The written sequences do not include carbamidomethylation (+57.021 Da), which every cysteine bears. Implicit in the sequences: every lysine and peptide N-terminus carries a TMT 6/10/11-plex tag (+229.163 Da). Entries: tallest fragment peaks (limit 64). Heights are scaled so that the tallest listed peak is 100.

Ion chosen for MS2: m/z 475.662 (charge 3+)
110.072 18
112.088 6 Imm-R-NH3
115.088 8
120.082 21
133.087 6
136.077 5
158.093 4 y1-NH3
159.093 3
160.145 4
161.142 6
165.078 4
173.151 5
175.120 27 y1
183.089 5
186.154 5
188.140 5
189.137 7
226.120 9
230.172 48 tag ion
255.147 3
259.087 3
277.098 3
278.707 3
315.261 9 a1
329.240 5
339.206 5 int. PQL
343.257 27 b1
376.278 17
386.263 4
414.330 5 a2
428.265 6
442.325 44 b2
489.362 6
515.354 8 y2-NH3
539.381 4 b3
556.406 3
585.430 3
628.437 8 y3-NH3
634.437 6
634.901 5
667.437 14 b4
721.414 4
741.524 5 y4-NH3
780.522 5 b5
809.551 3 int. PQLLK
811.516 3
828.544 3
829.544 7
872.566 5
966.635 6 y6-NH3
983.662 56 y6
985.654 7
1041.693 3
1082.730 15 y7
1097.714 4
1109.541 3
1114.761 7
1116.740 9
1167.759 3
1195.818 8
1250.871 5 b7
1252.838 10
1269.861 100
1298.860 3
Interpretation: LVPQLLKR (99%)
Monoisotopic mass: 1423.9644 Da | Backbone bonds with an ion: 6 of 7 | Residues whose order the peaks leave open: L6-K7

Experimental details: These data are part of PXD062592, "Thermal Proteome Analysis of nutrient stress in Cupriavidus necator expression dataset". Sample: Cupriavidus necator H16. Sample details: strain: H16; material: cells. Digestion enzyme: trypsin. Spectra were acquired on Q Exactive. Processing: isotope clusters collapsed and converted to charge 1; other peaks left as measured.